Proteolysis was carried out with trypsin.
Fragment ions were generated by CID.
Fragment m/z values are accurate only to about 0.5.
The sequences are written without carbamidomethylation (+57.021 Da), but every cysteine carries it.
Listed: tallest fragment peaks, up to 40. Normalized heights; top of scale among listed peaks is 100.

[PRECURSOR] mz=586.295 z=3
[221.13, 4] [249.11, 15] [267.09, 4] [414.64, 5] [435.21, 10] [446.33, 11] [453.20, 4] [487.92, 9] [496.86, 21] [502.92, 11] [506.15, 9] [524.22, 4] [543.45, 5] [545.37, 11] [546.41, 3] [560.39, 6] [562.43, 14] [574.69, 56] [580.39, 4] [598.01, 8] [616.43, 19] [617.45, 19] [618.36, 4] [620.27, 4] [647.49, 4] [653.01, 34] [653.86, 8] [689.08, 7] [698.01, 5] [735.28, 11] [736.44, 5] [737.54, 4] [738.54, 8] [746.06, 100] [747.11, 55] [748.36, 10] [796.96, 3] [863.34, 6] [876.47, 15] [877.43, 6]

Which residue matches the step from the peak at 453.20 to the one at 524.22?
Spacing 71.02 -> alanine (A), residue mass 71.04.

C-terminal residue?
Residue: lysine (K).

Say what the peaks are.
y(4) at 446.33, y(5) at 545.37, y(6) at 616.43, y(8) at 876.47, y(9)++ at 502.92, y(10)++ at 560.39, y(12)++ at 653.01, y(13)++ at 746.06, b(2) at 267.09, b(3) at 453.20, b(4) at 524.22, b(2)-H2O at 249.11, b(3)-H2O at 435.21, b(5)-H2O at 620.27, b(6)-H2O at 735.28, b(7)-H2O at 863.34, b(8)-H2O++ at 496.86, b(9)-H2O++ at 562.43, b(14)-H2O++ at 796.96, b(4)-H2O or b(8)++ at 506.15, y(5) 13C at 546.41, b(6)-H2O 13C at 736.44, y(8) 13C at 877.43

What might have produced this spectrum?
EHWANDKEMAVTVVK (very strong)

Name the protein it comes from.
Eukaryotic translation initiation factor 5A (CHLRE_02g097400v5, A8I297), residues 133 to 147.

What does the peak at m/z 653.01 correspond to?
That peak, m/z 653.01, is y(12)++: the last 12 residues (ANDKEMAVTVVK), charge 2+.